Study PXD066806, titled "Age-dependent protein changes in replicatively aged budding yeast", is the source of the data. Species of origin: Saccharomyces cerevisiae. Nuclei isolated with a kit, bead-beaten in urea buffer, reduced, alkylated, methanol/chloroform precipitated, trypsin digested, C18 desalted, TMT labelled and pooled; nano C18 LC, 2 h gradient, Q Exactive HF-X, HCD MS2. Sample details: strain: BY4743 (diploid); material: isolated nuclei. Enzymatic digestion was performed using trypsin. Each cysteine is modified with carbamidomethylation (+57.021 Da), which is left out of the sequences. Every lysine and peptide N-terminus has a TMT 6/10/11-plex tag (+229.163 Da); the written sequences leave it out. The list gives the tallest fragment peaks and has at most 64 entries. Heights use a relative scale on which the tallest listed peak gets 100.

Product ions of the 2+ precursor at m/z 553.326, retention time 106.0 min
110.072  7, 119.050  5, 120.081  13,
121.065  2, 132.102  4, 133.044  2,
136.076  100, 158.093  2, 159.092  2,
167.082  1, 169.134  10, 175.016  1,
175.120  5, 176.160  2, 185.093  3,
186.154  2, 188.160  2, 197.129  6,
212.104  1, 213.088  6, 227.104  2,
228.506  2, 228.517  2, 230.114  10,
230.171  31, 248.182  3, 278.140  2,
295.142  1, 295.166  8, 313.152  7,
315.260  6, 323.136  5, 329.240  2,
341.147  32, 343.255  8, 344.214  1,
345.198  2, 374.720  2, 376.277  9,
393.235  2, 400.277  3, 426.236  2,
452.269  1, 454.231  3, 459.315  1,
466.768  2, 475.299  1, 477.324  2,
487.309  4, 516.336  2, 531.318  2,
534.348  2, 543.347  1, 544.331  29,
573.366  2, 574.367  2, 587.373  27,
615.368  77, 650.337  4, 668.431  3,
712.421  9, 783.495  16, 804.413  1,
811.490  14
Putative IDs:
* IGSGAPVYL (confident)
Chemical formula: C49[13C]4H85N10[15N]O14
Bonds covered: 8 of 8
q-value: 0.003
Cleavage: one end was not made by the enzyme
Stretches of unproven order: none
What each peak is: 132.102 [y(1)], 136.076 [imm(Y)], 169.134 [PV-CO internal], 197.129 [PV internal], 230.171 [whole tag], 295.166 [y(2)], 313.152 [SGAP internal], 315.260 [a(1)], 343.255 [b(1)], 400.277 [b(2)], 459.315 [a(3)], 487.309 [b(3)], 516.336 [a(4)], 544.331 [b(4)], 587.373 [a(5)], 615.368 [b(5)], 712.421 [b(6)], 783.495 [a(7)], 811.490 [b(7)]